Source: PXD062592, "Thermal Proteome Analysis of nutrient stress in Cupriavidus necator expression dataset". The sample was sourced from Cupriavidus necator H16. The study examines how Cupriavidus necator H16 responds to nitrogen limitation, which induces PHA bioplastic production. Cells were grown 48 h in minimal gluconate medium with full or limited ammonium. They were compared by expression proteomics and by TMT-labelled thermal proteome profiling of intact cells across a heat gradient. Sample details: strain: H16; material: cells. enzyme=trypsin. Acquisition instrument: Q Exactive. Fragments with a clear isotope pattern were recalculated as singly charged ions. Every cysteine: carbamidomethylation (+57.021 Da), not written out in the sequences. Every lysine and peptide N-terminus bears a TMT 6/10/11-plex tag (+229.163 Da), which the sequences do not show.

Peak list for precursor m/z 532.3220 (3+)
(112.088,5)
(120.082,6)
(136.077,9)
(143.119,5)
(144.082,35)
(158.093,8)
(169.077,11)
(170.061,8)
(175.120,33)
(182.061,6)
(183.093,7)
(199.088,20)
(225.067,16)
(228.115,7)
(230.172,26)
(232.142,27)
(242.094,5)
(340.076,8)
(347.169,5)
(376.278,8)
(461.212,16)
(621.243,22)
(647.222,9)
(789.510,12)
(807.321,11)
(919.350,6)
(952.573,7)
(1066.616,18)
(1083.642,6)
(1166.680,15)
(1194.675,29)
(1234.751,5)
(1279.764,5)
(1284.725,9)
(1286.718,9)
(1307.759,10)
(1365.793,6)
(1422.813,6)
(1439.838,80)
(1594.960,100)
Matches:
  MAKYNQLLR	near certain, 99%
Chemical formula: C66[13C]8H125N17[15N]2O17S
Calculated monoisotopic mass: 1593.9431 Da
Precursor error: +0.7 ppm
Backbone bonds with an ion: 7 of 8
Source protein: Enolase (eno, Q0KCE2)
Protein's organism: Cupriavidus necator
Observed mass: 1593.944 Da
Fragment matches:
- R-NH3 immonium, 112.088
- Y immonium, 136.077
- y1-NH3, 158.093
- y1, 175.120
- tag ion, 230.172
- b3, 789.510
- b4, 952.573
- b5, 1066.616
- a6, 1166.680
- b6, 1194.675
- y8, 1234.751
- a7, 1279.764
- b7, 1307.759
- precursor, 1594.960